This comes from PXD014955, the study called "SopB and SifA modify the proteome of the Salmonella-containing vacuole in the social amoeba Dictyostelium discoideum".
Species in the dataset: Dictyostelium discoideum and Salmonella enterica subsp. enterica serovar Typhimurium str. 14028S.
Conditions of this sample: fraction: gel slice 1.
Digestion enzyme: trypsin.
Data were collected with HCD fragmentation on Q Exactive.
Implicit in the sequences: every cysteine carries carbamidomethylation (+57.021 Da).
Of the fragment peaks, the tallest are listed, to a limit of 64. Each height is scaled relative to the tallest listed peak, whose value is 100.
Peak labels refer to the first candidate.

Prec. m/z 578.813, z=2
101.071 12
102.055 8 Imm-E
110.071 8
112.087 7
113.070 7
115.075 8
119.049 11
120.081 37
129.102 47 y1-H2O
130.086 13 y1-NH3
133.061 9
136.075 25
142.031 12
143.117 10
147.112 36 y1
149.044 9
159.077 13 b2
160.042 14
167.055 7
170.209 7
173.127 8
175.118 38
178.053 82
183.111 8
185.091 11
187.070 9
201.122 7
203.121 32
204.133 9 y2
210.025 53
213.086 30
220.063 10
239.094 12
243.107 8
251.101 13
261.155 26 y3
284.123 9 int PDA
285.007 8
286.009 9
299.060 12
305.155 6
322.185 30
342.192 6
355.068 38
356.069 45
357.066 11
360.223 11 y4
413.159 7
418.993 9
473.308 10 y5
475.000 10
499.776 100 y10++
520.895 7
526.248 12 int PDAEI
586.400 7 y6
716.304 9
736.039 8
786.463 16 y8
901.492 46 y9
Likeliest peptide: ASPDAEIIVGGK
Confidence: 0.99
Other candidates: none found
Modified residues: none; Calculated mass: 1155.6136 Da; Backbone bonds with an ion: 9 of 11; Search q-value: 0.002; Protein match: Delta-1-pyrroline-5-carboxylate dehydrogenase, mitochondrial (DDB_G0283293, Q54RA2); Species: Dictyostelium discoideum; Neutral mass: 1155.611 Da; Order not shown by the fragments: A1-S2, A5-E6